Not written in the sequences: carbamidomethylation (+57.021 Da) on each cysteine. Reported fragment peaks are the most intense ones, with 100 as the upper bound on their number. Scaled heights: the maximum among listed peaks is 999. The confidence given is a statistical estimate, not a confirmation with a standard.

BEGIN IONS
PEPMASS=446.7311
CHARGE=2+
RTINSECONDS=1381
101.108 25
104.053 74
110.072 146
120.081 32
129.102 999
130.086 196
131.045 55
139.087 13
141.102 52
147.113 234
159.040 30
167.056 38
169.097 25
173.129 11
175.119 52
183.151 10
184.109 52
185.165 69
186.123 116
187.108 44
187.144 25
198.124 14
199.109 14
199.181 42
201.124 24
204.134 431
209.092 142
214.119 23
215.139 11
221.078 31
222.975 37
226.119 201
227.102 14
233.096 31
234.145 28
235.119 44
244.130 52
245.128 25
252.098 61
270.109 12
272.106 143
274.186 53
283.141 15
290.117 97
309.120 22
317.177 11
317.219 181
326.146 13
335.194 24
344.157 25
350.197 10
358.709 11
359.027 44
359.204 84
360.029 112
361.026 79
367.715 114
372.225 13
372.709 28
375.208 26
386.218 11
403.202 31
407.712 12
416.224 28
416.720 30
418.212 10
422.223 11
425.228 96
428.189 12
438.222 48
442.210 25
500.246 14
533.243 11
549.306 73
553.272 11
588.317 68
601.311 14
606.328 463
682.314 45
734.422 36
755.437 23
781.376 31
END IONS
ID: (+43.01)-DKGTMLGK 0.99
PTMs: carbamylation on the N-terminus
Chemical formula: C36H65N11O13S
Theoretical neutral mass: 891.4484 Da
Error: -0.8 ppm
Explained intensity: 63%
Protein: Carbamoyl-phosphate synthase [ammonia], mitochondrial (CPS1, P31327)
Location: 175-182
Neutral mass: 891.448 Da
Order not fixed by the main ion series: T4-M5
Fragment matches: 101.11 is imm K; 104.05 is imm M; 129.10 is y(1)-H2O; 130.09 is y(1)-NH3; 131.05 is a(1); 147.11 is y(1); 159.04 is b(1); 186.12 is y(2)-H2O; 187.11 is y(2)-NH3; 204.13 is y(2); 270.11 is b(2)-NH3; 272.11 is int. GTM-H2O; 290.12 is int. GTM; 317.22 is y(3); 326.15 is b(3)-H2O; 344.16 is b(3); 358.71 is y(7)-H2O++; 359.20 is y(7)-NH3++; 367.72 is y(7)++; 403.20 is int. GTML; 418.21 is int. KGTM; 438.22 is precursor-NH3++; 549.31 is y(5); 588.32 is y(6)-H2O; 606.33 is y(6); 734.42 is y(7)

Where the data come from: Sample: Homo sapiens. Experimental condition: material: liver tissue; method: LC-MS/MS, Q Exactive HF. Proteins were cut into peptides with trypsin. Fragmentation: HCD.